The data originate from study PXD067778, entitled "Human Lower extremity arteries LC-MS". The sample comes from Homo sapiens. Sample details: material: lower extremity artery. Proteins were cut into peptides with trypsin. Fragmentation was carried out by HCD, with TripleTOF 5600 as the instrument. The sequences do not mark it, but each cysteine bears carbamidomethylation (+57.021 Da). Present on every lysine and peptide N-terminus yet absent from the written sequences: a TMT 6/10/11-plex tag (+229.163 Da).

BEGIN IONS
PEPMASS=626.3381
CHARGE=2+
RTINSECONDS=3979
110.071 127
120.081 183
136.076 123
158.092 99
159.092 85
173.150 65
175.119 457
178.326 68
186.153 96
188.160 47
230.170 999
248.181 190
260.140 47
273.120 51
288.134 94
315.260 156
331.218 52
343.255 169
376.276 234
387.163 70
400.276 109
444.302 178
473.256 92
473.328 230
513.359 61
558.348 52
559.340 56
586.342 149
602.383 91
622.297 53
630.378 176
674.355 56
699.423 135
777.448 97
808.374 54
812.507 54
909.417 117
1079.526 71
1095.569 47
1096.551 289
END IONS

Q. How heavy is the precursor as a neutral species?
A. Neutral mass = 2 × (m/z − 1.00728) = 1250.662 Da.

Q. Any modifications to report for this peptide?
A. No, there is none to report.

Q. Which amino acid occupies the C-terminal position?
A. Residue: arginine (R).

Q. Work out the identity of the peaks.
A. {"175.12": "y1+ +R", "622.30": "y5+", "808.37": "y6+ +W", "909.42": "y7+ +T", "343.26": "b1+ +I", "444.30": "b2+ +T", "630.38": "b3+ +W", "777.45": "b4+ +F", "158.09": "y1-NH3+", "273.12": "y2-NH3+", "387.16": "y3-NH3+", "315.26": "a1+", "602.38": "a3+", "120.08": "Imm-F", "159.09": "Imm-W", "230.17": "whole tag"}

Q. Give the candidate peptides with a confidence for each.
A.
#1 ITWFANDR | high, 99%

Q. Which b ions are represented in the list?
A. b1, b2, b3 and b4.

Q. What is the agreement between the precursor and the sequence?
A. +0.5 ppm, based on a calculated m/z of 626.3378.